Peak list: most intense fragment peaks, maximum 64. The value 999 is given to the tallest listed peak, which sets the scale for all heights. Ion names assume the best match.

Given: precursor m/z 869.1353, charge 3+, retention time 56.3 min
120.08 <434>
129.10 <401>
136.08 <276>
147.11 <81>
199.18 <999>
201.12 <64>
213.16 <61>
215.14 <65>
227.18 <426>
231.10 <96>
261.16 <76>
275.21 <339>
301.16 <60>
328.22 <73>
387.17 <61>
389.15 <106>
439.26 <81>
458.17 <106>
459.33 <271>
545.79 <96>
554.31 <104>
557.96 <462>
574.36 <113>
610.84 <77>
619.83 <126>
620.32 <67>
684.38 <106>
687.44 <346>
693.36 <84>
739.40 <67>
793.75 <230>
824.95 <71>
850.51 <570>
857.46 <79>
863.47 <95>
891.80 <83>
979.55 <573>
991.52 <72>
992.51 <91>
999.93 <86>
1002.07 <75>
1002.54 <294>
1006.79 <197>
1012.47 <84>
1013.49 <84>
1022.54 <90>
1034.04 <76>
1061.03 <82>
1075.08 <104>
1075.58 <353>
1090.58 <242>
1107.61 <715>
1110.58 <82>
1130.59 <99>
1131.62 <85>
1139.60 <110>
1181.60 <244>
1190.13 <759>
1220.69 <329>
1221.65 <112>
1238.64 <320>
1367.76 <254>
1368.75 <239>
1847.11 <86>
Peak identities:
- 147.11: y1
- 275.21: y2
- 459.33: y4
- 574.36: y5
- 687.44: y6
- 850.51: y7
- 979.55: y8
- 1107.61: y9
- 554.31: y9²⁺
- 1220.69: y10
- 610.84: y10²⁺
- 1367.76: y11
- 684.38: y11²⁺
- 1238.64: b10
- 619.83: b10²⁺
- 693.36: b11²⁺
- 129.10: y1-H2O
- 1090.58: y9-NH3
- 545.79: y9-NH3²⁺
- 1221.65: b20-NH3²⁺
- 863.47: precursor-NH3³⁺
- 261.16: internal-LF
- 120.08: imm(F)
- 136.08: imm(Y)
Suggested sequence: [+43.0058]-N[+0.9840]KLFGEKTYLFLQEYLDAIKK - 0.98
Elemental formula: C123H189N27O35 | Theoretical neutral mass: 2604.3839 Da | Cleavages seen: 10 of 20 | Residues the ladder does not order: N1-L10, A18-I19

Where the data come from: Taxonomy: Homo sapiens. Dissociation method: HCD.